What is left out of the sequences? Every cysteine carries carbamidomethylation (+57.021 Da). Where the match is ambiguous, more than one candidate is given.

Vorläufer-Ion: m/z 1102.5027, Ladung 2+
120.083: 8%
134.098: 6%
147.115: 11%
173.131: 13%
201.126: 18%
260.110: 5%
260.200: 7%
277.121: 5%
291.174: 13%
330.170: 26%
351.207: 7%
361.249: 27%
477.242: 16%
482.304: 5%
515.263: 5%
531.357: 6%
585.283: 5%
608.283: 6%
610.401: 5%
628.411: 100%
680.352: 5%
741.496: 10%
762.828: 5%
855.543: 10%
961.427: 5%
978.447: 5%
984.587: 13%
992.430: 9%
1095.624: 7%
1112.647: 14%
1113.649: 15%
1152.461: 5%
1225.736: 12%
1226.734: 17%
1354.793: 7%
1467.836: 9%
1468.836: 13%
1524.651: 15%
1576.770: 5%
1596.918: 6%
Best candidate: LFSFNAPFGACPDCDGLGMK, 0.60; else anything else, 0.40
Measured neutral mass: 2202.991 Da
Marked peaks:
mz,ion
1524.651,y14
147.115,y1
992.430,y9
120.083,imm. F
1152.461,y10
680.352,b6
762.828,y14²⁺
Likely interfering peptide: SLEFMQNQLQENLPGLTIK/2 at m/z 1102.09, with b2 201.126, y2 260.200, b3 330.170, y3 361.249, b4 477.242, y5 531.357, b5 608.283, y6 628.411, y7 741.496, y8 855.543, b8 978.447, y9 984.587, y10 1112.647, y11 1225.736, y13 1467.836

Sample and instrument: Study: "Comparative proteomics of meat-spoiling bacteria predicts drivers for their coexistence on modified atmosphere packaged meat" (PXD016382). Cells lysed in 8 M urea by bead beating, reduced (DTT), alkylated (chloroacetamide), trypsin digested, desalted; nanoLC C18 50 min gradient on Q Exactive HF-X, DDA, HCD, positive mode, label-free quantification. Recorded for this sample: material: bacterial cells; medium: meat simulation medium; time: exponential growth phase. The digesting enzyme was trypsin. Peptides were fragmented with HCD and the spectra were recorded on Q Exactive HF-X.